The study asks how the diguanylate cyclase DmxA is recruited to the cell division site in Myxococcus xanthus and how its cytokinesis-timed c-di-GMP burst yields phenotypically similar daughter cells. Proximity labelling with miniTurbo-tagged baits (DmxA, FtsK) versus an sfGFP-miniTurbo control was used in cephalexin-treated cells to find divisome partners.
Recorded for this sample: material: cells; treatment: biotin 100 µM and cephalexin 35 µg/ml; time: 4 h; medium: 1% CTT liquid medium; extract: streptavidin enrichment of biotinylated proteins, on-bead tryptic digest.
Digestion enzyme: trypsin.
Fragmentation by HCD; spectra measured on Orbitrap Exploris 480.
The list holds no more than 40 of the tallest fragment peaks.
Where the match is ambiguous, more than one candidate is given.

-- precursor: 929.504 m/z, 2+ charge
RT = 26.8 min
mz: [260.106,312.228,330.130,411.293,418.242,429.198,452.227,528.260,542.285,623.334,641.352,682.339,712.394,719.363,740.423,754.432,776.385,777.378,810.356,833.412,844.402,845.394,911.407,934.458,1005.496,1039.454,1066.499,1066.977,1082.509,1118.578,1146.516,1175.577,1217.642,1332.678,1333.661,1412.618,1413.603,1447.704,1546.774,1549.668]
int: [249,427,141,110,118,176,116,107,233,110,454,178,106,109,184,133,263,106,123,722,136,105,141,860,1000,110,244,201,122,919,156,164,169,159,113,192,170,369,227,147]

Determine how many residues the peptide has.
Residues: 19.

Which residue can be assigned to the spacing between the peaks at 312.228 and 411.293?
Measured gap 99.065 versus residue mass 99.068: a match to valine (V).

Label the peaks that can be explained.
b3: 312.23
int(VDD): 330.13
b4: 411.29
y4: 418.24
int(VVDD): 429.20
b6-H2O: 623.33
b6: 641.35
y7: 719.36
b7: 740.42
y8: 776.39
y9: 833.41
y10: 934.46
y11: 1005.50
y12: 1118.58
y13: 1217.64
y14: 1332.68
y15: 1447.70
y16: 1546.77

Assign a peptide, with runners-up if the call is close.
VLVVDDVLATGGTAEATAR (0.99)

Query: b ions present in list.
b3, b4, b6 and b7.

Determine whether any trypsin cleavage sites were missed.
The peptide contains none.

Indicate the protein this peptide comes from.
Adenine phosphoribosyltransferase (apt, Q1D1H1), residues 128 to 146.